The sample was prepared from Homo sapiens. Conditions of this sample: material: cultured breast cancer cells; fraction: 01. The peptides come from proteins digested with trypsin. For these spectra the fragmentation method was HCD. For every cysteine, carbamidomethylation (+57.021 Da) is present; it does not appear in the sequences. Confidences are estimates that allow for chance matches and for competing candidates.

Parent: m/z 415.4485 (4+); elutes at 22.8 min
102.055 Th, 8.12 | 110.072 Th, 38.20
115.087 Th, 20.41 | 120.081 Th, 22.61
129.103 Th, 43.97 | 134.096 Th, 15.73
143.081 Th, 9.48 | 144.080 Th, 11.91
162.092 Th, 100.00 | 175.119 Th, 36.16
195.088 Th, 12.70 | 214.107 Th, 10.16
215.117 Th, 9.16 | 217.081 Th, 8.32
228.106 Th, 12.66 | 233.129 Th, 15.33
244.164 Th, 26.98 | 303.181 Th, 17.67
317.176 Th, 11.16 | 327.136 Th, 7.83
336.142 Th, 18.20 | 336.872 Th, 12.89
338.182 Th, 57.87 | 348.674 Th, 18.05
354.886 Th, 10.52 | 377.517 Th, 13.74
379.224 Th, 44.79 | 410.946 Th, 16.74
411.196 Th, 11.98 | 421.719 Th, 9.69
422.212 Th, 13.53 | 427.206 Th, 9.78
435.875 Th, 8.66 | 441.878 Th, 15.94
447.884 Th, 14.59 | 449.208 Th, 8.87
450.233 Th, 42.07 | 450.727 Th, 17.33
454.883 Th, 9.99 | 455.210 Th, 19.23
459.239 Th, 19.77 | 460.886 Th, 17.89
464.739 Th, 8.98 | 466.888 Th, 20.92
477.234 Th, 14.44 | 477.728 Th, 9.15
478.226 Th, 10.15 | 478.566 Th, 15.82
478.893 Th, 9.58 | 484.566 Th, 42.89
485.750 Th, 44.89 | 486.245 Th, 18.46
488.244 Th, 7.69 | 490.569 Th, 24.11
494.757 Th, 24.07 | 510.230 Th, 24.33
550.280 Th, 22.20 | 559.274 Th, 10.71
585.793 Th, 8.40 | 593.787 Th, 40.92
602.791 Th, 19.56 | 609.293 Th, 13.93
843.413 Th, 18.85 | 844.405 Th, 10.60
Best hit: (ac)-FAGHSEAGGGSGDRRR (confidence 99%)
Elemental formula: C66H103N27O24 | Error: -1.2 ppm | Protein: Serine/threonine-protein kinase PAK 4 (PAK4, O96013) | Measured neutral mass: 1657.765 Da | Order not shown by the fragments: G8-D13
Fragment matches: 162.092 = a1+, 485.750 = y10-H2O++, 450.233 = y9-H2O++, 593.787 = y12-H2O++, 110.072 = imm H, 175.119 = y1+, 244.164 = y3++, 490.569 = y15+++, 494.757 = y10++, 120.081 = imm F, 550.280 = y11-H2O++, 466.888 = y14+++, 459.239 = y9++, 602.791 = y12++, 455.210 = b4+, 843.413 = y8-NH3+, 486.245 = y10-NH3++, 336.142 = b6++, 450.727 = y9-NH3++, 410.946 = precursor-H2O++++, 233.129 = a2+, 447.884 = y13+++, 422.212 = y8-NH3++, 195.088 = int GH, 228.106 = b4++, 411.196 = precursor-NH3++++, 559.274 = y11++, 427.206 = a4+, 421.719 = y8-H2O++, 217.081 = int SE, 102.055 = imm E, 327.136 = b6-H2O++